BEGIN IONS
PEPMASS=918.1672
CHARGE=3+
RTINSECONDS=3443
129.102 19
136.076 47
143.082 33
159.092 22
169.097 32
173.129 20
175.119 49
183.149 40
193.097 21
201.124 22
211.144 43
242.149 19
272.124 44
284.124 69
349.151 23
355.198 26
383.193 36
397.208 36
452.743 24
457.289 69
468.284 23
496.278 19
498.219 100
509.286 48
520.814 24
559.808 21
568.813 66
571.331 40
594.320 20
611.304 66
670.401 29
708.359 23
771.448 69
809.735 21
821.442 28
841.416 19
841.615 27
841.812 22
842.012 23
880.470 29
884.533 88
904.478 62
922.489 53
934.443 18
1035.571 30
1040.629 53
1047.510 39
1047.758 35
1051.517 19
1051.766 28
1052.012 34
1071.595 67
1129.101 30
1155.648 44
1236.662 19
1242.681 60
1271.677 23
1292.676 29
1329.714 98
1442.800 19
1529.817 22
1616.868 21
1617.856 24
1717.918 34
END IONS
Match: IPADVDPLTITSSLSSDGVLTVNGPRK
Estimated confidence: probable, 90%
Close rivals: PIADVDPLTITSSLSSDGVLTVNGPRK, unlikely, 5%
Modified residues: none
Monoisotopic mass: 2751.4654 Da
Precursor error: +5.2 ppm
Bonds covered: 21 of 26
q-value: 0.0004
Source protein: Alpha-crystallin B chain (CRYAB, P02511)
Organism: Homo sapiens
Fragment matches (first sequence): 457.289 -> y4, 571.331 -> y5, 670.401 -> y6, 771.448 -> y7, 884.533 -> y8, 1040.629 -> y10, 520.814 -> y10^2, 1155.648 -> y11, 1242.681 -> y12, 1329.714 -> y13, 1442.800 -> y14, 1529.817 -> y15, 1616.868 -> y16, 1717.918 -> y17, 1071.595 -> y21^2, 1129.101 -> y22^2, 1271.677 -> y25^2, 880.470 -> y26^3, 211.144 -> b2, 397.208 -> b4, 496.278 -> b5, 611.304 -> b6, 708.359 -> b7, 821.442 -> b8, 922.489 -> b9, 1035.571 -> b10, 129.102 -> y1-H2O, 904.478 -> b9-H2O, 1292.676 -> b13-H2O, 183.149 -> a2, 468.284 -> a5, 169.097 -> internal PA, 173.129 -> internal SL-CO, 201.124 -> internal SL, 272.124 -> internal DGV, 284.124 -> internal PAD, 383.193 -> internal PADV, 498.219 -> internal PADVD

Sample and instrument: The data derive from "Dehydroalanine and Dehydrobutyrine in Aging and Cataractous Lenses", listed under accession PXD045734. The sample was obtained from Homo sapiens. Protein cleavage by trypsin. The peptide ions were fragmented by HCD; the mass spectrometer was Q Exactive.